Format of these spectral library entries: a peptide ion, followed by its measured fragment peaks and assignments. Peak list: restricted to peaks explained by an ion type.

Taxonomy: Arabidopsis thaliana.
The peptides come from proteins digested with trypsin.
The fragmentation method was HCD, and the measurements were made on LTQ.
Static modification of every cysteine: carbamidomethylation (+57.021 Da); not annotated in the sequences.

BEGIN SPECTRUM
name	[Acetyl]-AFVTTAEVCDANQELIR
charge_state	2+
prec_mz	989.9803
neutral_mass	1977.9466
1619.7719 ... 125 y14
1518.7230 ... 141 y13
1417.6721 ... 232 y12
1346.6375 ... 380 y11
1329.6259 ... 43 y11-18 M+1
1328.6189 ... 42 y11-18
1217.5939 ... 368 y10
1118.5260 ... 666 y9
1101.5027 ... 60 y9-17
958.4958 ... 207 y8
861.4417 ... 32 b8
843.4683 ... 264 y7
826.4476 ... 56 y7-17
772.4323 ... 167 y6
762.3661 ... 120 b7
658.3896 ... 96 y5
633.3242 ... 99 b6
615.3138 ... 604 b6-18
562.2859 ... 57 b5
544.2768 ... 515 b5-18
530.3302 ... 163 y4
461.2393 ... 390 b4
443.2286 ... 330 b4-18
403.1821 ... 120 int(TTAE)
401.2870 ... 189 y3
360.1916 ... 845 b3
356.2195 ... 40 int(ELI)
348.1917 ... 90 int(FVT)
332.1968 ... 216 a3
330.1815 ... 86 int(FVT-18)
302.1337 ... 50 int(TAE)
288.2029 ... 207 y2
261.1233 ... 999 b2
247.1455 ... 32 int(FV)
243.1340 ... 102 int(EL)
229.1179 ... 36 int(EV)
219.1496 ... 44 int(FV-28)
215.1392 ... 37 int(EL-28)
201.1230 ... 118 int(VT)
201.0880 ... 49 int(AE)
175.1191 ... 520 y1
173.0924 ... 36 int(TA)
120.0810 ... 570 Imm-F
END SPECTRUM
P(correct): 0.99